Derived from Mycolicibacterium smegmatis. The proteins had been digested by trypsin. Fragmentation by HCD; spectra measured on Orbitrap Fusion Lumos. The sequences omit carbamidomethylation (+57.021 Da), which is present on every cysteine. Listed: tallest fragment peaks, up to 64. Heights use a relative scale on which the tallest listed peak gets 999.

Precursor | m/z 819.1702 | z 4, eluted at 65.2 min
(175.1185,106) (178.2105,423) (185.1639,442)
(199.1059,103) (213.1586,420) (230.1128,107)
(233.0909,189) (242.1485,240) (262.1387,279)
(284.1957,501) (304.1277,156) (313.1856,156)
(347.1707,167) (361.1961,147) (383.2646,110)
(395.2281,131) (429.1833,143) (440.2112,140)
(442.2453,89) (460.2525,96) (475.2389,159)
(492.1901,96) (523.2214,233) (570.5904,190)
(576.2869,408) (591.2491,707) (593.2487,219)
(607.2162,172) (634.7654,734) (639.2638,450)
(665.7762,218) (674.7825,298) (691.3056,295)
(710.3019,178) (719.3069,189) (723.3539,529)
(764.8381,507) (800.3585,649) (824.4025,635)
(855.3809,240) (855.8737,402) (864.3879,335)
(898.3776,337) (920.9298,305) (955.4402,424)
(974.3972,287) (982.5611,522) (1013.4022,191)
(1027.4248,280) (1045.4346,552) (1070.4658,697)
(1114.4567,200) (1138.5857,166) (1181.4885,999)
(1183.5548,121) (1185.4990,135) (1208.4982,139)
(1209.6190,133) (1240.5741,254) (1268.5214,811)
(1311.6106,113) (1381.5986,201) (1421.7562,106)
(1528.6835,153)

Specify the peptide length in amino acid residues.
Length: 31 residues.

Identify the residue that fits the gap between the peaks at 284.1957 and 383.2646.
Taking the difference yields 99.0689, in agreement with valine (V), residue mass 99.0684.

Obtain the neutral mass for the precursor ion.
3272.652 Da = 4 × (m/z − 1.00728).

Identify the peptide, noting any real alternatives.
VLAVSGAERVPGVDAPTLTEAGIDMTFTNWR (99%)

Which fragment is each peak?
1070.4658	y8
824.4025	y6
723.3539	y5
982.5611	b10
284.1957	b3
185.1639	a2
955.4402	y7
213.1586	b2
576.2869	y4
1240.5741	y10
242.1485	internal AGI
475.2389	y3
361.1961	y2
440.2112	internal PGVDA
1183.5548	y9
1311.6106	y11
383.2646	b4
1421.7562	b15
175.1185	y1

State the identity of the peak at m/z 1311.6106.
At m/z 1311.6106 the ion is y11, which denotes the last 11 residues (AGIDMTFTNWR), charge 1+.

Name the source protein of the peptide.
Secreted protein (MSMEG_4210, A0QZZ9), residues 228 to 258 (shared; other genes: 1).

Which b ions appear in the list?
b2, b3, b4, b10 and b15.